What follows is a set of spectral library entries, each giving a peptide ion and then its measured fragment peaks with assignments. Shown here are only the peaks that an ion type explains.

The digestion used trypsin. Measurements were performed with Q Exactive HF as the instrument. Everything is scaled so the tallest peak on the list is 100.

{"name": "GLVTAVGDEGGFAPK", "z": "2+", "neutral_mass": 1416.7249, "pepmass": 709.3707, "x": [102.056,120.081,129.102,130.086,143.118,147.113,171.113,226.155,228.134,244.166,254.151,270.180,272.163,315.203,343.162,353.220,424.255,442.268,576.308,705.346,877.405,976.478,1047.523,1148.557], "height": [21,77,100,30,41,40,34,7,12,55,11,11,9,28,9,9,11,8,7,21,57,34,37,11], "ann": ["imm(E)","imm(F)","y1-H2O","y1-NH3","a2","y1","b2","y2-H2O","internal AVG","y2","internal VTA-H2O","b3","internal VTA","y3","internal AVGD","b4-H2O","b5-H2O","b5","y6","y7","y9","y10","y11","y12"]}
Confidence: 99%